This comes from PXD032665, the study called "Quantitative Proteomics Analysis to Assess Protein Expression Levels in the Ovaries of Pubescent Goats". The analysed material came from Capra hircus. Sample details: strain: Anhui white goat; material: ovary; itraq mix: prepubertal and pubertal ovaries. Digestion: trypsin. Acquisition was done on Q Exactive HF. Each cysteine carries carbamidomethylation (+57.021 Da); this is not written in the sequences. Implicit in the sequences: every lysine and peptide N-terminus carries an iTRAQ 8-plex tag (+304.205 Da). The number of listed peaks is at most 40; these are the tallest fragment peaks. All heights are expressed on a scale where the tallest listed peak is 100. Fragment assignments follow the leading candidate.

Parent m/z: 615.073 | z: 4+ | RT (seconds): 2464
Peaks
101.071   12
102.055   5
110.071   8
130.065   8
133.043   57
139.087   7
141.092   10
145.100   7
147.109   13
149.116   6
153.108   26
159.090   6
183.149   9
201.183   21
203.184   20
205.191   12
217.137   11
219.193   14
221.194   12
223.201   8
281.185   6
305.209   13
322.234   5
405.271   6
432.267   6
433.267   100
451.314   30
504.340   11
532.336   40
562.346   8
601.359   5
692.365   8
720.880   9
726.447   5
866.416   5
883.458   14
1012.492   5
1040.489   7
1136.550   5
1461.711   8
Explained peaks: 451.314 = y1 +K | 726.447 = y3 +FQ | 720.880 = y8^2 | 883.458 = y11^2 +PLD | 433.267 = b1 +Q | 532.336 = b2 +V | 692.365 = b3 +C | 866.416 = b11^2 | 562.346 = y2-NH3 | 405.271 = a1 | 504.340 = a2 | 101.071 = imm(Q) | 102.055 = imm(E) | 133.043 = imm(C(cam)) | 159.090 = imm(W) | 305.209 = tag ion
Matches:
- QVCPLDNREWEFQK | 90%
Modifications: only the fixed ones
Elemental formula: C95[13C]14H169N29[15N]2O31S
Theoretical neutral mass: 2456.2732 Da
Organism: Capra hircus